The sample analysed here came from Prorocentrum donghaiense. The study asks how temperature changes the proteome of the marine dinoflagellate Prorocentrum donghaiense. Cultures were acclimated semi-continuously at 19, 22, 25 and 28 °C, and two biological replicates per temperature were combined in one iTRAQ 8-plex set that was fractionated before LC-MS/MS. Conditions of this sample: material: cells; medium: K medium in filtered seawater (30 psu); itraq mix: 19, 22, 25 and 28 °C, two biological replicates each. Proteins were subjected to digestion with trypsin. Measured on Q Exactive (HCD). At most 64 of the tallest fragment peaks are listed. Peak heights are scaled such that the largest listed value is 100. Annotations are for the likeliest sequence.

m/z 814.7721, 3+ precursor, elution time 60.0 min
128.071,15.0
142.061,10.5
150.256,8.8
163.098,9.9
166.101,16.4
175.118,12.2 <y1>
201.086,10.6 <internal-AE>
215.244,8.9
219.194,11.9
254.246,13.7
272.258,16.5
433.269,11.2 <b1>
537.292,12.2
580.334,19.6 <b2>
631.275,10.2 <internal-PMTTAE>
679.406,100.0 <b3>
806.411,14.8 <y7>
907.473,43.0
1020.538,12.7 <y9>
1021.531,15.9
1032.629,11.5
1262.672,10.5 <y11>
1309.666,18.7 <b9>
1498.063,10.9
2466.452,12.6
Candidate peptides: {"(+304.21)-QFVPMTTAEIITSLWSGTR": "99%"}
Mods: an iTRAQ 8-plex tag on the N-terminus
Molecular formula: C103[13C]7H176N27[15N]O32S
Explained intensity: 50%
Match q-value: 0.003
Observed mass: 2441.294 Da
Order taken from the database: P4-A8, I11-T12, S13-T18